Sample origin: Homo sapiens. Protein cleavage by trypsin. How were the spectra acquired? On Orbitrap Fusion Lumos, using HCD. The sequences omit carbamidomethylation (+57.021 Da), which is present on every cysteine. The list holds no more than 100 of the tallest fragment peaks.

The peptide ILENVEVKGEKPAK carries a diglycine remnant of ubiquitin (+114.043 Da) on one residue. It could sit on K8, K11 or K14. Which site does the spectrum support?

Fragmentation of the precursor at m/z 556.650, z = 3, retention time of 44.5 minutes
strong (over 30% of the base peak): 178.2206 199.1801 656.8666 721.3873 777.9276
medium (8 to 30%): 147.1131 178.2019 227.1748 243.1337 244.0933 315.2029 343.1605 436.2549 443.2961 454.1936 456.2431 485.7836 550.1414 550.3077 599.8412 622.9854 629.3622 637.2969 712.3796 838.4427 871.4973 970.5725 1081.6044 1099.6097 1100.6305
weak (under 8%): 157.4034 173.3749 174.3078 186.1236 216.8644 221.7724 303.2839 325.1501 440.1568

The modification lies on K8, hence ILENVEVK[GG]GEKPAK. Take y(4) at 443.2961 and y(6) at 629.3622: this evidence fits K8 and not K11. Judged by y(3) at 315.2029, y(4) at 443.2961 and y(6) at 629.3622, the fit is to K8 and not to K14.

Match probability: 0.99
Peaks accounted for:
mz,ion
147.1131,y(1) +K
315.2029,y(3) +PA
443.2961,y(4) +K
629.3622,y(6) +GE
871.4973,y(7) +K[GG]
436.2549,y(7)^2
970.5725,y(8) +V
485.7836,y(8)^2
1099.6097,y(9) +E
550.3077,y(9)^2
599.8412,y(10)^2 +V
656.8666,y(11)^2 +N
721.3873,y(12)^2 +E
777.9276,y(13)^2 +L
227.1748,b(2) +IL
1081.6044,y(9)-18
712.3796,y(12)-18^2
199.1801,a(2)
243.1337,internal LE
244.0933,internal EN
325.1501,internal ENV-18
343.1605,internal ENV
456.2431,internal LENV